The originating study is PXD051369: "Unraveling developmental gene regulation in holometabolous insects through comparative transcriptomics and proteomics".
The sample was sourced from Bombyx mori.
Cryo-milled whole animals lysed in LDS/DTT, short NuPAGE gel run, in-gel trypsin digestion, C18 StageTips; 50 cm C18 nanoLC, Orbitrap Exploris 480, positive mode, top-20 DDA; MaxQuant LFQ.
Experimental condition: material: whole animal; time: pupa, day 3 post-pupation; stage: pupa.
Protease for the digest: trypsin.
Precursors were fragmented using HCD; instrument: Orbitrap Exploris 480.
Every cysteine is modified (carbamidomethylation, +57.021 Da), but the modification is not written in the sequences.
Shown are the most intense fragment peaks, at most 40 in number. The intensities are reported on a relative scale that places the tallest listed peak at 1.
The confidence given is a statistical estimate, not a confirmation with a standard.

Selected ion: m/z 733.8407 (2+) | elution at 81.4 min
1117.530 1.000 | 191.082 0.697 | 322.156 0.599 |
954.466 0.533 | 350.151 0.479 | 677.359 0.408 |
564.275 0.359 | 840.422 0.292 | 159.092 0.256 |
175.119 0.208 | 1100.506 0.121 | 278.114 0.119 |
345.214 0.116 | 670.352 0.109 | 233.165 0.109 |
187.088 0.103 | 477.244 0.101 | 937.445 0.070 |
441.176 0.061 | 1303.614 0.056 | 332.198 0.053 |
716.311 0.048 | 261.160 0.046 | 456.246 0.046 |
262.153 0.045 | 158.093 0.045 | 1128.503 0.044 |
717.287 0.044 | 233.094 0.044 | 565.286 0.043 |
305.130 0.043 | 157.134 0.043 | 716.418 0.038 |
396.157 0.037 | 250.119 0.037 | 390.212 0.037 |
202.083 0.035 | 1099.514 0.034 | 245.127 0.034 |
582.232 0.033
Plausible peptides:
  YWYNYLSSQSR | 0.99
Mods: none
Monoisotopic mass: 1465.6626 Da
Error: +2.9 ppm
Share of listed intensity explained: 74%
Bonds covered: 10 of 10
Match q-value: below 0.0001
Protein match: BOS complex subunit NCLN (A0A8R1WPS8)
Location: 437-447
Organism: Bombyx mori
Residues whose order the peaks leave open: none
Fragment assignments: [(158.09, "y1-NH3+"), (159.09, "imm(W)"), (175.12, "y1+"), (245.13, "y2-NH3+"), (250.12, "int YN-CO"), (262.15, "y2+"), (278.11, "int YN"), (322.16, "a2+"), (350.15, "b2+"), (390.21, "y3+"), (441.18, "int YNY"), (477.24, "y4+"), (564.28, "y5+"), (677.36, "y6+"), (840.42, "y7+"), (937.45, "y8-NH3+"), (954.47, "y8+"), (1099.51, "y9-H2O+"), (1100.51, "y9-NH3+"), (1117.53, "y9+"), (1303.61, "y10+")]